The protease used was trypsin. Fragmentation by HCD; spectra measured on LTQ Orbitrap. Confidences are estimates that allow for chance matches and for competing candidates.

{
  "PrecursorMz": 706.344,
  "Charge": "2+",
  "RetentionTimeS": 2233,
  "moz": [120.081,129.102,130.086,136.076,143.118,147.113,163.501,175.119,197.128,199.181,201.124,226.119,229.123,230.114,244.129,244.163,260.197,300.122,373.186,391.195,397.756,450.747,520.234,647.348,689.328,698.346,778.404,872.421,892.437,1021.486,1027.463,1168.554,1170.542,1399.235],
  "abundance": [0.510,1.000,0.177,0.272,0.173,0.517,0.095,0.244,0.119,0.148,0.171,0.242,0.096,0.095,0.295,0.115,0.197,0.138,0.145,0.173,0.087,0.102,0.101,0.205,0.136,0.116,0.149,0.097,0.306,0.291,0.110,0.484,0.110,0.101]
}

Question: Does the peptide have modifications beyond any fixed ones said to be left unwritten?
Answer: No, there is none to report.

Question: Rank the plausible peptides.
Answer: DKFENMGAQMLK
Match confidence: near certain

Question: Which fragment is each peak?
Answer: 129.102 y1-H2O, 147.113 y1, 120.081 immonium F, 1168.554 y10, 892.437 y8, 244.129 b2, 1021.486 y9, 226.119 b2-H2O, 647.348 y6, 260.197 y2, 130.086 y1-NH3, 391.195 b3, 778.404 y7, 373.186 b3-H2O, 520.234 b4

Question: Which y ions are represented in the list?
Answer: y1, y2, y6, y7, y8, y9 and y10.

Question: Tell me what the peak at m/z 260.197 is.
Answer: The ion y2 accounts for m/z 260.197: the last 2 residues (LK), charge 1+.

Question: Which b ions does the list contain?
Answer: b2, b3 and b4.

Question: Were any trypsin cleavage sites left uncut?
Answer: 1 missed, following K2.